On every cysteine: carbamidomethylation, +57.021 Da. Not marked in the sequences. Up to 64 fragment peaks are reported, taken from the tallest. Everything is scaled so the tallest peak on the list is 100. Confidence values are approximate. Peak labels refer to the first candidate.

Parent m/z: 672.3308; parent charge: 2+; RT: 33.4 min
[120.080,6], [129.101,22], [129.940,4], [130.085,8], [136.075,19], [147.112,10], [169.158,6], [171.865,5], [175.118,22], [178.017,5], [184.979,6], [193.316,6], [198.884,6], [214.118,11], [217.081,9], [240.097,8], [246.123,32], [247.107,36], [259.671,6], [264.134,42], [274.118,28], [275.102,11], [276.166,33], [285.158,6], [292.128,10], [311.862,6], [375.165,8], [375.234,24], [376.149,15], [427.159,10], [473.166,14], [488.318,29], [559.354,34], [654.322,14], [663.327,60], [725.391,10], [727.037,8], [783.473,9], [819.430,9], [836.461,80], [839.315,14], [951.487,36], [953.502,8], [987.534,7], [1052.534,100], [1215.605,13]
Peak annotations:
175.118,y(1)
276.166,y(2)
375.234,y(3)
488.318,y(4)
559.354,y(5)
836.461,y(7)
951.487,y(8)
1052.534,y(9)
1215.605,y(10)
292.128,b(2)
819.430,y(7)-17
274.118,b(2)-18
275.102,b(2)-17
375.165,b(3)-18
376.149,b(3)-17
839.315,b(7)-17
264.134,a(2)
663.327,p-18^2+
217.081,internal TD
136.075,immonium Y
Potential peptides: {"QYTDYNALVTR": "99%"}
Modifications: none
Molecular formula: C59H90N16O20
Calculated monoisotopic mass: 1342.6517 Da
Cleavages seen: 9 of 10
Protein match: Uncharacterized protein (Fjoh_0510, A5FMM8)
Position in protein: 489-499
Organism: Flavobacterium johnsoniae
Observed mass: 1342.647 Da
Residues the ladder does not order: Y5-N6

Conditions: Organism(s): Flavobacterium johnsoniae UW101. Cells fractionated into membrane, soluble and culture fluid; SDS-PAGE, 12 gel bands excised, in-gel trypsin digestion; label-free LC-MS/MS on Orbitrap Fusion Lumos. Digest: trypsin. For these measurements the instrument was Orbitrap Fusion Lumos.